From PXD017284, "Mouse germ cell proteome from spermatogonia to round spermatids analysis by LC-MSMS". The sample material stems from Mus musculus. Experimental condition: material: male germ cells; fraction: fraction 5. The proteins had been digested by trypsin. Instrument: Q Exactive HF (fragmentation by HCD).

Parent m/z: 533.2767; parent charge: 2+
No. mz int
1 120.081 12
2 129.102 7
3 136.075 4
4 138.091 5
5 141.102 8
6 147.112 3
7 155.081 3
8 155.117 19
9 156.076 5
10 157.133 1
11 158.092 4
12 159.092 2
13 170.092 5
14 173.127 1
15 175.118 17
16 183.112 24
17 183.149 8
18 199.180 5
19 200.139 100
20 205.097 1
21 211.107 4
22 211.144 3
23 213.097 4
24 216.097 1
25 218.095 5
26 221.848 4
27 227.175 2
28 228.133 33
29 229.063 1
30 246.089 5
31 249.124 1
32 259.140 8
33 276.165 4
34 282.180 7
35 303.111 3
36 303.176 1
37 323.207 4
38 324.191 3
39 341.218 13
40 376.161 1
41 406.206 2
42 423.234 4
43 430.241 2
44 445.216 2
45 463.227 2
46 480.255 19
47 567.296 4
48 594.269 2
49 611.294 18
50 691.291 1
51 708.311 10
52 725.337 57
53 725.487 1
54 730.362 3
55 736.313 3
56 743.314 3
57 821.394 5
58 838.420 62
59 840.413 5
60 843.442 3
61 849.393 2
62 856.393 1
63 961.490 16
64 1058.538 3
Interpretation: NLLNMGFTR (prob. 0.99)
Modifications: none | Monoisotopic mass: 1064.5437 Da | Mass error: -4.5 ppm | Backbone bonds with an ion: 7 of 8 | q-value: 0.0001 | Precursor neutral mass: 1064.539 Da
Interpreted peaks:
120.081: imm. F
158.092: y1-NH3
175.118: y1
199.180: int(LL-CO)
200.139: a2
205.097: int(GF)
211.107: b2-NH3
218.095: int(NM-CO)
227.175: int(LL)
228.133: b2
246.089: int(NM)
249.124: int(FT)
259.140: y2-NH3
276.165: y2
303.111: int(NMG)
323.207: b3-H2O
324.191: b3-NH3
341.218: b3
406.206: y3-NH3
423.234: y3
463.227: y4-NH3
480.255: y4
594.269: y5-NH3
611.294: y5
708.311: y6-NH3
725.337: y6
821.394: y7-NH3
838.420: y7